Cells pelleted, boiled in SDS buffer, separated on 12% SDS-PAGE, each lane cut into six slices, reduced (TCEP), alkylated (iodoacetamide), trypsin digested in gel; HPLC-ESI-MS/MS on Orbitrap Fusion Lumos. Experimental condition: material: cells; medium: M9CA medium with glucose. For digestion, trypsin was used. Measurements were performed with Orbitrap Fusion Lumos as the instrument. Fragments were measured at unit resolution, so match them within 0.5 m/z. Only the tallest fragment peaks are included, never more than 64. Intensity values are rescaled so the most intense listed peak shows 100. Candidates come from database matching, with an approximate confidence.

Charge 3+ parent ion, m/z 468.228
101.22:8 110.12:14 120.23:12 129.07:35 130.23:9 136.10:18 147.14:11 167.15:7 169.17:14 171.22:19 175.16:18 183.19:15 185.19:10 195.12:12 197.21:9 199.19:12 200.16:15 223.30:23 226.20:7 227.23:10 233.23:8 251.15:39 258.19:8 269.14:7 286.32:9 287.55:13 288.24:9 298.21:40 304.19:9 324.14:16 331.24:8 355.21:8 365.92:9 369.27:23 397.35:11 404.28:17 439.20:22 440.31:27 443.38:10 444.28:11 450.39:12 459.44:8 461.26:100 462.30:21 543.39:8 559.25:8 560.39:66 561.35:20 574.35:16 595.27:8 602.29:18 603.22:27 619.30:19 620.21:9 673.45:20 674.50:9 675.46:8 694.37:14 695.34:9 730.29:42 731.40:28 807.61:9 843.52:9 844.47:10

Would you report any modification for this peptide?
The answer is no.

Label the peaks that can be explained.
110.12 → immonium H
136.10 → immonium Y
167.15 → a2
175.16 → y1
195.12 → b2
324.14 → b3
365.92 → b6++
404.28 → y3
439.20 → b4
444.28 → y4-NH3
461.26 → y4
462.30 → y4 isotope
560.39 → y5
561.35 → y5 isotope
602.29 → b5
673.45 → y6
674.50 → y6 isotope
730.29 → b6

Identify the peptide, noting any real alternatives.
{"GHEDYQIVGTQR": "confident, 99%"}